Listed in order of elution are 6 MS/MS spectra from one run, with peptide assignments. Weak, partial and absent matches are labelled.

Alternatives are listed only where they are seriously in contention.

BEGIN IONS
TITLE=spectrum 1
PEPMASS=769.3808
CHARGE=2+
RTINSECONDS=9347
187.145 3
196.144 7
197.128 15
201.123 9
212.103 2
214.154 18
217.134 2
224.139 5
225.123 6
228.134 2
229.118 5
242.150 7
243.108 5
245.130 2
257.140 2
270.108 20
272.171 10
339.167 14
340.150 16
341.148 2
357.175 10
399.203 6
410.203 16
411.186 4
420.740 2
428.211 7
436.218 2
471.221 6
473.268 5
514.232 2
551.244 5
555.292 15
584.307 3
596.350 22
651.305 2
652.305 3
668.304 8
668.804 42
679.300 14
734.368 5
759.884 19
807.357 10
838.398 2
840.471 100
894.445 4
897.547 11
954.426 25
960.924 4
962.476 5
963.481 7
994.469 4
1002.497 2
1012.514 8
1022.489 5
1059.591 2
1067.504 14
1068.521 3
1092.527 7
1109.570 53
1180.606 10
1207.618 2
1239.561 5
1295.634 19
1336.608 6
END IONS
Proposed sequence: QIDAPGDPFPLNPR as its M+1 isotope [90%]
Taxon: Homo sapiens
What each peak is:
y_7 840.471
y_10 1109.570
y_5 596.350
int PGD 270.108
precursor-H2O^2 759.884
y_12 1295.634
a_2 214.154
b_3-NH3 340.150
b_4-H2O 410.203
y_10^2 555.292
b_7-H2O 679.300
b_3-H2O 339.167
y_11 1180.606
y_2 272.171
b_3 357.175
int ID-CO 201.123
y_9 1012.514
b_4 428.211
b_2 242.150
b_2-NH3 225.123
b_2-H2O 224.139
int ID 229.118
b_4-NH3 411.186
int PF 245.130
y_7^2 420.740
int LN 228.134
int NP 212.103
int PGDPF 514.232
int PF-CO 217.134

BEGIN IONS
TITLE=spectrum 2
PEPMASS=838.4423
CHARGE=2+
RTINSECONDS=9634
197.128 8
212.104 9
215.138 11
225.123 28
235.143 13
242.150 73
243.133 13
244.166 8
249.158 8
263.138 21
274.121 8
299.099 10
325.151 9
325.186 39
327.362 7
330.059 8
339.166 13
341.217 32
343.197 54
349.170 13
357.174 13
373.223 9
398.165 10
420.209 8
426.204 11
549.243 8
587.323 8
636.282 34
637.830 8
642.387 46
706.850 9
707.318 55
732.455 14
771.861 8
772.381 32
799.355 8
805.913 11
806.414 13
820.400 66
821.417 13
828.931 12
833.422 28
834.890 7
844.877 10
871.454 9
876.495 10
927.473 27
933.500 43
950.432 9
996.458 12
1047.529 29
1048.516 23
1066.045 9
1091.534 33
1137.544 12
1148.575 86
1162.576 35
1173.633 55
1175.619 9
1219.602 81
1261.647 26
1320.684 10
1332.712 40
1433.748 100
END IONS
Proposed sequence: LQTLATNLLASEASDK as its M+1 isotope [90%]
Taxon: Homo sapiens
What each peak is:
y_14 1433.748
y_11 1148.575
y_12 1219.602
b_2 242.150
y_8 820.400
y_7 707.318
b_3 343.197
y_9 933.500
y_13 1332.712
b_3-H2O 325.186
y_6 636.282
int NLL 341.217
y_10 1047.529
b_2-NH3 225.123
y_3 349.170
precursor-H2O^2 828.931
int TL 215.138
y_5 549.243
y_4 420.209
int TL-H2O 197.128

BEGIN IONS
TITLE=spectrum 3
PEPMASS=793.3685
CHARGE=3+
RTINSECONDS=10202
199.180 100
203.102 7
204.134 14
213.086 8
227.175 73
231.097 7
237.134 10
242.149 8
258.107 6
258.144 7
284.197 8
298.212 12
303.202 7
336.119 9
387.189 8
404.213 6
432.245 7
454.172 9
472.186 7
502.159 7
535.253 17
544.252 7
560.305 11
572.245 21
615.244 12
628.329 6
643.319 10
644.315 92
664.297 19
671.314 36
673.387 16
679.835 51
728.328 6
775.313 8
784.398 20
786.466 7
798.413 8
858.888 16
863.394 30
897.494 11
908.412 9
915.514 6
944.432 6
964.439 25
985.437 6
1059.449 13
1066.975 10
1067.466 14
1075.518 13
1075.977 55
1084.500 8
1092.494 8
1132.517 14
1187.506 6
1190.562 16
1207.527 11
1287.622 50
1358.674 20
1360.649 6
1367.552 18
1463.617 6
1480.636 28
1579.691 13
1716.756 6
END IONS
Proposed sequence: LLGYDVHVLC[Carbamidomethyl]DQTAQEMQEK as its M+1 isotope [90%]
Taxon: Homo sapiens
What each peak is:
a_2 199.180
b_2 227.175
y_18^2 1075.977
y_7 863.394
y_12 1480.636
y_8 964.439
y_5 664.297
y_11 1367.552
y_4 535.253
y_14^2 858.888
y_19^2 1132.517
y_18-NH3^2 1067.466
y_10 1207.527
y_18-H2O^2 1066.975
int VH 237.134
b_11^2 643.319
int GYD 336.119
y_15^2 908.412
y_9 1092.494
b_3 284.197
b_7 798.413
y_3-NH3 387.189
y_2-H2O 258.144
y_12-NH3 1463.617
y_14 1716.756
y_3 404.213
int QE 258.107
Probable co-eluting peptide: LLAPDC[Carbamidomethyl]EIIQEVGK (2+), giving y_2 204.134, b_3 298.212, y_3 303.202, y_4 432.245, y_5 560.305, y_6 673.387, y_7 786.466, y_8 915.514, y_11 1287.622

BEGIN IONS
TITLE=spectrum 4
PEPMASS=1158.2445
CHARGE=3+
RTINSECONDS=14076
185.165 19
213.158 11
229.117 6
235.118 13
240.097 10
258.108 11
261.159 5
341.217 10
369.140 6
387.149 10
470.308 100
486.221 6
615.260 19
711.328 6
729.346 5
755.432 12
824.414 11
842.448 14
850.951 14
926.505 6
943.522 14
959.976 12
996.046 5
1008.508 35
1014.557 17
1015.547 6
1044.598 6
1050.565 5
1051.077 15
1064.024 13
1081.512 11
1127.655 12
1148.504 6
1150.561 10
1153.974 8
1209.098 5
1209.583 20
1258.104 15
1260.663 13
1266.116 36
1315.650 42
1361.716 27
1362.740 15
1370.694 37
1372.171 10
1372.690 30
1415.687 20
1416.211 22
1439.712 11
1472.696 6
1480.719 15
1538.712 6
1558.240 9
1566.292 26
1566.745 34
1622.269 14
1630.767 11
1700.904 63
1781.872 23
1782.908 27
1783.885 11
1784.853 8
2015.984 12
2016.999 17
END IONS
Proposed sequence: VLQGDESIVNC[Carbamidomethyl]LQPHPSYC[Carbamidomethyl]FLATSGIDPVVR as its M+1 isotope [80%] / anything else [20%]
What each peak is:
y_4 470.308
y_23^2 1315.650
y_22^2 1266.116
y_18^2 1008.508
y_16 1781.872
y_25^2 1415.687
a_2 185.165
y_10 1014.557
y_18 isotope 2016.999
y_9 943.522
y_19-NH3^2 1064.024
int PH 235.118
y_7 755.432
y_17^2 959.976
y_11 1127.655
y_18 2015.984
b_2 213.158
b_8-H2O 824.414
b_13-NH3 1439.712
b_3 341.217
y_24^2 1372.171
int ID 229.117
b_7-H2O 711.328
y_9-NH3 926.505
y_21^2 1209.098
b_7 729.346
int FL 261.159

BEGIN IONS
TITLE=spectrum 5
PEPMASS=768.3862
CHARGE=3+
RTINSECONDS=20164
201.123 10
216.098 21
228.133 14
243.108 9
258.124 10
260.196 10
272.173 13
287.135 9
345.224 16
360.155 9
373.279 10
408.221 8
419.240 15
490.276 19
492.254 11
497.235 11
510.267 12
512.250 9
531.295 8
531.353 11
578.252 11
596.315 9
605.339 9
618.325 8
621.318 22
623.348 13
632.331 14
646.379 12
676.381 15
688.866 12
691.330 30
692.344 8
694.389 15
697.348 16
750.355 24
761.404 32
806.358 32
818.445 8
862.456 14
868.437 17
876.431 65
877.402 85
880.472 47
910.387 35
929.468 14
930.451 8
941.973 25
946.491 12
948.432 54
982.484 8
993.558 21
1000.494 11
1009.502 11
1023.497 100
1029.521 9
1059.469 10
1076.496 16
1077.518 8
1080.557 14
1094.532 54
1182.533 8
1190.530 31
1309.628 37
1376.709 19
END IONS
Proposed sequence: GLGGPGAIAWISQAFDDDSALLK as its M+1 isotope [90%]
Taxon: Homo sapiens
What each peak is:
y_9 1023.497
y_8 876.431
y_10 1094.532
b_10 880.472
y_12 1309.628
y_7 761.404
b_11 993.558
int SQ 216.098
b_9 694.389
b_9-H2O 676.381
b_3 228.133
b_10-H2O 862.456
b_8 623.348
b_7 510.267
y_6 646.379
y_19^2 1009.502
y_5 531.353
b_7-H2O 492.254
y_19-H2O^2 1000.494
y_2 260.196
int AW 258.124
y_3 373.279
int IS 201.123
int SQA 287.135
y_20-NH3^2 1029.521
y_9^2 512.250
b_8-H2O 605.339
int PGAIAW 596.315
y_10-NH3 1077.518

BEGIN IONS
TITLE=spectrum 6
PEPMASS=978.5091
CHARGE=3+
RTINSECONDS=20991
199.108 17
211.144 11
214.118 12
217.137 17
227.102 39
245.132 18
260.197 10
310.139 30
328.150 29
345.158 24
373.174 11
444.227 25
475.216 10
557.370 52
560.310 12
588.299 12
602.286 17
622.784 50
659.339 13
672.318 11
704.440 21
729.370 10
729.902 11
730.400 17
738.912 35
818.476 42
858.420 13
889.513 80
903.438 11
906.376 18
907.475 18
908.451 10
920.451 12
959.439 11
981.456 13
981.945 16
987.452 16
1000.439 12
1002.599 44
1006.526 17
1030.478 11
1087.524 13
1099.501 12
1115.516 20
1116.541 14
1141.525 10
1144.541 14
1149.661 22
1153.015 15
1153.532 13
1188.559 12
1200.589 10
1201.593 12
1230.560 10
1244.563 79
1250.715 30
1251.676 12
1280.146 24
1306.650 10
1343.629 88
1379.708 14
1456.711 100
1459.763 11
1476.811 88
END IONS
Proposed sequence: IMLSFHEEQEVLPETFLANFPSLIK as its M+1 isotope [90%]
Taxon: Homo sapiens
What each peak is:
b_12 1456.711
b_11 1343.629
y_13 1476.811
y_8 889.513
b_10 1244.563
y_5 557.370
b_10^2 622.784
y_9 1002.599
y_7 818.476
int PE 227.102
y_13^2 738.912
int PET-H2O 310.139
y_11 1250.715
int PET 328.150
y_10 1149.661
y_6 704.440
b_9 1115.516
b_2 245.132
y_13-NH3^2 730.400
int PE-CO 199.108
a_2 217.137
b_8 987.452
a_9 1087.524
b_7 858.420
int PETFLA 659.339
int PETFL 588.299
y_13-H2O^2 729.902
b_11^2 672.318
int LP 211.144
y_2 260.197
int PETF 475.216
b_6 729.370

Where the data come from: Sample from Homo sapiens. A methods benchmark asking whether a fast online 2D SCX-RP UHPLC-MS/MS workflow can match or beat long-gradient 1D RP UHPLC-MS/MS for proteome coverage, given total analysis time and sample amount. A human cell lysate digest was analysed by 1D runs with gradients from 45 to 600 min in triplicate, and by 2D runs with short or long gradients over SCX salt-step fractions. Sample conditions: material: cell lysate tryptic digest; method: 1D RP UHPLC-MS/MS, 360 min gradient. Protein cleavage by trypsin. Tandem mass spectra were obtained by HCD.